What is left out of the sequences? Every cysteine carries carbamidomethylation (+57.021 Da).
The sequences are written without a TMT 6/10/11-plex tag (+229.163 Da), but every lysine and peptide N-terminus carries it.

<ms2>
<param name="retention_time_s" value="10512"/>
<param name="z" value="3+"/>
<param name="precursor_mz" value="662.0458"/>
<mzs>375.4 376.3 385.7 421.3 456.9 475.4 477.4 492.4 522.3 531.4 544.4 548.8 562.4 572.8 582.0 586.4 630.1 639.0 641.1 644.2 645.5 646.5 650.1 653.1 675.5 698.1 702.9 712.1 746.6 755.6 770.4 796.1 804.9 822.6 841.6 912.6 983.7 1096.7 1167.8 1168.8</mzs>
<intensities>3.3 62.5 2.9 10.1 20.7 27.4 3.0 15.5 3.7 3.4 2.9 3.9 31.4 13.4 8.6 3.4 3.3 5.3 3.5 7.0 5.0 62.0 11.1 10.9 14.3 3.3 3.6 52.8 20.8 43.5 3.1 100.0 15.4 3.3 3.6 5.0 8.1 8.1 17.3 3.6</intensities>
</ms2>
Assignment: AVATECSLTFLSVK
Probability: 90%
Not ruled out: none found
PTMs: only the fixed ones; Chemical formula: C83[13C]8H152N18[15N]2O26S; Monoisotopic mass: 1983.1116 Da; Error: +2.0 ppm; Matched intensity: 75%; Protein match: Peroxisomal ATPase PEX6 (PEX6, Q13608); Organism: Homo sapiens
Fragment annotation: 376.3 (y1); 475.4 (y2); 562.4 (y3); 675.5 (y4); 822.6 (y5); 531.4 (b8++); 582.0 (b9++); 712.1 (b11++); 755.6 (b12++); 804.9 (b13++); 698.1 (y10-H2O++); 522.3 (b8-H2O++); 572.8 (b9-H2O++); 646.5 (b10-H2O++); 702.9 (b11-H2O++); 746.6 (b12-H2O++); 796.1 (b13-H2O++)

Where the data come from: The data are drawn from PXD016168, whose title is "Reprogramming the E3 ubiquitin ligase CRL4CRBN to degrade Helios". Origin (species): Homo sapiens. Sample details: run type: fraction series; strain: Jurkat; material: cells; health: T-cell acute lymphoblastic leukemia cell line; time: 4 hours; tmt channels: vehicle (DMSO) x3, ALV1 1 µM, ALV2 1 µM; fraction: 20. The protease used was trypsin. MS instrument: Orbitrap Fusion Lumos | fragmentation: CID. Fragment m/z values are accurate only to about 0.5.